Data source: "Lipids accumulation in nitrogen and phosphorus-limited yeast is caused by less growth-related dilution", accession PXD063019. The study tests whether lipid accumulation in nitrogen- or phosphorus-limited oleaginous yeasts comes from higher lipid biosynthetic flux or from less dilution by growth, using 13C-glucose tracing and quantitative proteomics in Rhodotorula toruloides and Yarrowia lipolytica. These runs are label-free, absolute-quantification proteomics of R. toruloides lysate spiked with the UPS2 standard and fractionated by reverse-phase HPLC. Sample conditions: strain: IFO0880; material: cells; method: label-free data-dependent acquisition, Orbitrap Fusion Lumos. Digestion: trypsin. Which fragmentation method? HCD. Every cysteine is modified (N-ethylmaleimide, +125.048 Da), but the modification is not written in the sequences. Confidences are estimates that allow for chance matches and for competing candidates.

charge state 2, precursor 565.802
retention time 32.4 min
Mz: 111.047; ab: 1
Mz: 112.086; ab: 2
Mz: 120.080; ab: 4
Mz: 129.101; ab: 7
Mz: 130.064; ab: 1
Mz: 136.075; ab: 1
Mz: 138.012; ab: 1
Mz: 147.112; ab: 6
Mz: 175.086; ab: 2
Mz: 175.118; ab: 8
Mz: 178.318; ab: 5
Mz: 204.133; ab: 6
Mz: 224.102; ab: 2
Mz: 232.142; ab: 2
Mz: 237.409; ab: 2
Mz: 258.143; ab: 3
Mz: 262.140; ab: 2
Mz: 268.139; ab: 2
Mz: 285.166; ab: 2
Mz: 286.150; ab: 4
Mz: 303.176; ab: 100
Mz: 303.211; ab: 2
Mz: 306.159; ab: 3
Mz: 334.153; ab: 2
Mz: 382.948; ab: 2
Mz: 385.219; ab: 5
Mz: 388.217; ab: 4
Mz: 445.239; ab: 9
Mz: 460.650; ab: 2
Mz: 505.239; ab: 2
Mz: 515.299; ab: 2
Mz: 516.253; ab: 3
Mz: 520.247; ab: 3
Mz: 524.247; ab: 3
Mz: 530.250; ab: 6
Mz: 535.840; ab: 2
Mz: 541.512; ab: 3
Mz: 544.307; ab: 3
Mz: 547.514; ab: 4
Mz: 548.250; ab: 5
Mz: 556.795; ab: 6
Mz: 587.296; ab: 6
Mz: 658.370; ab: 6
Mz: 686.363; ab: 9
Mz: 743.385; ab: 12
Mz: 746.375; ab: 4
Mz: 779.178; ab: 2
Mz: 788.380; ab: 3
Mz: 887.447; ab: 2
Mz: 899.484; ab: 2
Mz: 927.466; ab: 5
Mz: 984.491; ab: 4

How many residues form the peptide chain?
It has 11 residues.

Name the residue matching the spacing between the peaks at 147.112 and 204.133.
Observed 57.021, residue mass 57.021, matched to glycine (G).

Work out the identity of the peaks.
{"147.112": "y1", "204.133": "y2", "388.217": "y4", "445.239": "y5", "544.307": "y6", "746.375": "y8", "385.219": "b3", "516.253": "b4", "587.296": "b5", "686.363": "b6", "743.385": "b7", "927.466": "b9", "984.491": "b10", "129.101": "y1-H2O", "658.370": "a6", "556.795": "prec-H2O²⁺", "112.086": "immonium R-NH3"}

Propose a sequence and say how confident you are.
{"RLDMAVGPSGK": "almost certain"}

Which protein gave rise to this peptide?
ATP-dependent RNA helicase (RHTO0S_08e08152g, A0A061B281, Rhodotorula toruloides), residues 104 to 114 (other genes whose proteins hold it: 1).

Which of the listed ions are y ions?
y1, y2, y4, y5, y6 and y8.